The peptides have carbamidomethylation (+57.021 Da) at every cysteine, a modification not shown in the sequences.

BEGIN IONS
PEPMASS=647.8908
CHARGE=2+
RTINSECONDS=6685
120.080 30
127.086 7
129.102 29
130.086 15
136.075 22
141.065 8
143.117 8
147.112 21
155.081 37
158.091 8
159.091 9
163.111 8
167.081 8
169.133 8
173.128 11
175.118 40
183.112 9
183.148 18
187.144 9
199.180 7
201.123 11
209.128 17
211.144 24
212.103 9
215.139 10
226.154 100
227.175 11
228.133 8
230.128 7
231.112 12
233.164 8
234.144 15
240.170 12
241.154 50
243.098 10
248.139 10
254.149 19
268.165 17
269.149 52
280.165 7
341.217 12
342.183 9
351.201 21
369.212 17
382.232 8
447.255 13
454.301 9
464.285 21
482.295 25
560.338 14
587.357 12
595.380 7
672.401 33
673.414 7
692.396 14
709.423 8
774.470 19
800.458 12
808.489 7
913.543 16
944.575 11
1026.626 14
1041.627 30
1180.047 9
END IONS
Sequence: [+26.0157]-NIPGITLLNVSK 90%
Modified residues: an acetaldehyde adduct on the N-terminus
Bonds covered: 8 of 11
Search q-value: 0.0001
Protein match: Large ribosomal subunit protein uL4 (RPL4, P36578)
Order not shown by the fragments: G4-I5, T6-L7, N9-V10
Ions assigned: {"147.112": "y1", "234.144": "y2", "447.255": "y4", "560.338": "y5", "774.470": "y7", "944.575": "y9", "1041.627": "y10", "141.065": "b1", "254.149": "b2", "351.201": "b3", "129.102": "y1-H2O", "130.086": "y1-NH3", "226.154": "a2", "268.165": "int. IPG", "341.217": "int. LLN", "369.212": "int. PGIT", "482.295": "int. PGITL", "595.380": "int. PGITLL"}

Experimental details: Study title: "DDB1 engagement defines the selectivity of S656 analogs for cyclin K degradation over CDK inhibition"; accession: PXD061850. The sample is from Homo sapiens. OCI-AML5 cells treated with DMSO or 8 µM S656 for 5 h, lysed in Triton X-100 buffer, trypsin digested; Q Exactive HF with FAIMS stepping six compensation voltages, m/z 540-661 window; PEAKS X Pro and DEP analysis. Experimental condition: strain: OCI-AML5; material: cells. Digestion was done with trypsin. Instrument: Q Exactive HF, HCD.